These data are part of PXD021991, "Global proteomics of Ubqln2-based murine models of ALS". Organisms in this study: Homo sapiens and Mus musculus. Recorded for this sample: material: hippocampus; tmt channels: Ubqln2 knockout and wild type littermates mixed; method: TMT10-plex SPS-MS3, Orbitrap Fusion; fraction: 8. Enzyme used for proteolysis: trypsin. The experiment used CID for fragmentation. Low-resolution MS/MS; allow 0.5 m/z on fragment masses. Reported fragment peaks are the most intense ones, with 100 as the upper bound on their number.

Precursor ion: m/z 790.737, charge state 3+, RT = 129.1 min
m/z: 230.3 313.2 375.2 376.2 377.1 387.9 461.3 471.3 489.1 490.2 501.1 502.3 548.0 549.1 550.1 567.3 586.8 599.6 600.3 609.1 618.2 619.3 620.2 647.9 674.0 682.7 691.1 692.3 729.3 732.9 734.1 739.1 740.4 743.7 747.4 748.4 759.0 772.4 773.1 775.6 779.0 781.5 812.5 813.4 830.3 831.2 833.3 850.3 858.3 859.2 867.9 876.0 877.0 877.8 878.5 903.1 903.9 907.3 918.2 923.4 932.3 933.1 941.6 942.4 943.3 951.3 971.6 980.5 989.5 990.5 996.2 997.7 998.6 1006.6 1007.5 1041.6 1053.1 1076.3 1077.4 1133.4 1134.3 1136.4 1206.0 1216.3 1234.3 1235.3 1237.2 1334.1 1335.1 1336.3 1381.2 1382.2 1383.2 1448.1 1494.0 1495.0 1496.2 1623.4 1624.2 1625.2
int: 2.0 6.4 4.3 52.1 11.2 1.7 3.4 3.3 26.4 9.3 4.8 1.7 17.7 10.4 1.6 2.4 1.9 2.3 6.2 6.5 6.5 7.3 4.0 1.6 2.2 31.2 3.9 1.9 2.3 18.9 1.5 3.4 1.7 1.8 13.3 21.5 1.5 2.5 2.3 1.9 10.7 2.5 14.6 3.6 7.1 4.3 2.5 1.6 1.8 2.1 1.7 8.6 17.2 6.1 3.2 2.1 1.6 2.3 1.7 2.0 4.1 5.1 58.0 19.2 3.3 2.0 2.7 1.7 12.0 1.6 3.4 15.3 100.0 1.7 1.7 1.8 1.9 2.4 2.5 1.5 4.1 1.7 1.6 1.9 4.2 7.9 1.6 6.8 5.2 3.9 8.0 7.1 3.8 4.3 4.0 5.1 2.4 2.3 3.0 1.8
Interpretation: [TMT6plex]-C[Carbamidomethyl]ASPGQSDTTFLEEELK[TMT6plex], probability 99%
Molecular formula: C96[13C]8H166N22[15N]2O36S | Monoisotopic mass: 2369.1826 Da | Bond coverage: 9 of 16 | Protein match: Glucose 1,6-bisphosphate synthase (Pgm2l1, Q8CAA7) | Residues: 582-598 | Species: Mus musculus | Neutral mass: 2369.189 Da | Cleavage: one end was not made by the enzyme | Residues the ladder does not order: C1-S3, P4-Q6, S7-T9, L12-E13
Peak assignments: 376.2 -> y1, 489.1 -> y2, 618.2 -> y3, 747.4 -> y4, 989.5 -> y6, 619.3 -> y8++, 548.0 -> b3, 830.3 -> b6, 567.3 -> b9++, 1234.3 -> b10, 1381.2 -> b11, 812.5 -> b13++, 877.0 -> b14++, 941.6 -> b15++, 997.7 -> b16++, 471.3 -> y2-H2O, 600.3 -> y3-H2O, 729.3 -> y4-H2O, 682.7 -> b11-H2O++, 932.3 -> b15-H2O++, 377.1 -> y1 13C, 490.2 -> y2 13C, 831.2 -> b6 13C, 990.5 -> y6 13C, 1382.2 -> b11 13C